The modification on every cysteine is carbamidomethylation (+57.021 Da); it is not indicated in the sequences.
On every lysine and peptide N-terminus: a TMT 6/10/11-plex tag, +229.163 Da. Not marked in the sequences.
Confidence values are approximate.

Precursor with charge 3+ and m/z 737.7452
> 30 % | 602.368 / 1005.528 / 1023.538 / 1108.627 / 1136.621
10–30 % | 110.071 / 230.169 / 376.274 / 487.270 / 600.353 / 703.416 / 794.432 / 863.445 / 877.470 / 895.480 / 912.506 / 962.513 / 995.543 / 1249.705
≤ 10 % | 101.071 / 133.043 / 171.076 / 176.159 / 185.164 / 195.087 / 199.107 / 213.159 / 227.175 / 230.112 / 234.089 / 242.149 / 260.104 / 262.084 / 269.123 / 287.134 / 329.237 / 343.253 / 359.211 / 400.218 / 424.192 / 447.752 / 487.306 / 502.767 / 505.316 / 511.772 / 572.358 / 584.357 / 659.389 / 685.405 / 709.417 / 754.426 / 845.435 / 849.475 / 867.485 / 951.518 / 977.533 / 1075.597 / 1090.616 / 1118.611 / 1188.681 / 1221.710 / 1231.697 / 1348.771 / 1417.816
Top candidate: EQIHGTQIIVCTPEK
Posterior probability: 0.99
PTMs: only the fixed ones
Molecular formula: C91[13C]8H165N23[15N]2O29S
Theoretical neutral mass: 2210.2135 Da
Explained intensity: 90%
Backbone bonds with an ion: 13 of 14
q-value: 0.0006
Source protein: U5 small nuclear ribonucleoprotein 200 kDa helicase (NEMVEDRAFT_v1g158557, A7RH22)
Protein positions: 578-592
Taxon: Nematostella vectensis
Annotation:
1023.54 → b7
602.37 → y3
1136.62 → b8
1005.53 → b7-H2O
1108.63 → a8
895.48 → b6
376.27 → y1
863.45 → y5
877.47 → b6-H2O
962.51 → y6
995.54 → a7
230.17 → cleaved tag
703.42 → y4
794.43 → b5
600.35 → b3
110.07 → imm. H
1249.71 → b9
487.27 → b2
1075.60 → y7
505.32 → y2
1118.61 → b8-H2O
867.49 → a6
101.07 → imm. Q
572.36 → a3
1221.71 → a9
287.13 → GTQ internal
269.12 → GTQ-H2O internal
1348.77 → b10
685.41 → y4-H2O
359.21 → b1
234.09 → CT-CO internal
133.04 → imm. C(cam)
424.19 → HGTQ internal
230.11 → TQ internal
400.22 → GTQI internal
262.08 → CT internal
185.16 → IV-CO internal
195.09 → HG internal
242.15 → QI internal
584.36 → y3-H2O
845.44 → y5-H2O
227.18 → II internal
260.10 → VC internal
487.31 → y2-H2O
1188.68 → y8
213.16 → IV internal
1231.70 → b9-H2O
199.11 → TP internal

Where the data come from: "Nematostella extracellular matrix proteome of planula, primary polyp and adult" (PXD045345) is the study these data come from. The biological source of the sample is Nematostella vectensis. The proteins underwent trypsin digestion. The measurements were made on Q Exactive.